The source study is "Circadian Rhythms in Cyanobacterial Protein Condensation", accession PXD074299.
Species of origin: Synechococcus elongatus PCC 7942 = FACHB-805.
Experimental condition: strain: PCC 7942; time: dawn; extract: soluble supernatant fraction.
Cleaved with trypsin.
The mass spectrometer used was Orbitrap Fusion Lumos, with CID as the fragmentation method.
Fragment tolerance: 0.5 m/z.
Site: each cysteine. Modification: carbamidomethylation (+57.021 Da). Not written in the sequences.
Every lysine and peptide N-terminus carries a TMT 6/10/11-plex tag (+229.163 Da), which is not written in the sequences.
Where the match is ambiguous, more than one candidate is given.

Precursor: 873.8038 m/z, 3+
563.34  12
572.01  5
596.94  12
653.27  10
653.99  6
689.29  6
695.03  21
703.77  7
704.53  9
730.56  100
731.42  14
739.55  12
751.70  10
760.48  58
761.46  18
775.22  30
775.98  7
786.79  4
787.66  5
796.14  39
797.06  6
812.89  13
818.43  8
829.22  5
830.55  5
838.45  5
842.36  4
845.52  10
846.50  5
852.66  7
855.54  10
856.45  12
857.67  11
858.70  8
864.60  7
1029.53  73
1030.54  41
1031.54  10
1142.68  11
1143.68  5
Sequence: ELSNDYIAGLTALPNPTFQGLR, probability 60% or other, probability 40%
Peak annotations:
563.34  12 = ?
572.01  5 = y10²⁺
596.94  12 = b9²⁺
653.27  10 = ?
653.99  6 = ?
689.29  6 = ?
695.03  21 = b11-H2O²⁺
703.77  7 = b11²⁺
704.53  9 = ?
730.56  100 = b12-H2O²⁺
731.42  14 = ?
739.55  12 = b12²⁺
751.70  10 = ?
760.48  58 = ?
761.46  18 = ?
775.22  30 = ?
775.98  7 = ?
786.79  4 = ?
787.66  5 = ?
796.14  39 = b13²⁺
797.06  6 = ?
812.89  13 = ?
818.43  8 = y7
829.22  5 = ?
830.55  5 = ?
838.45  5 = ?
842.36  4 = ?
845.52  10 = ?
846.50  5 = ?
852.66  7 = ?
855.54  10 = ?
856.45  12 = ?
857.67  11 = ?
858.70  8 = ?
864.60  7 = ?
1029.53  73 = y9
1030.54  41 = y9 M+1
1031.54  10 = ?
1142.68  11 = y10
1143.68  5 = y10 M+1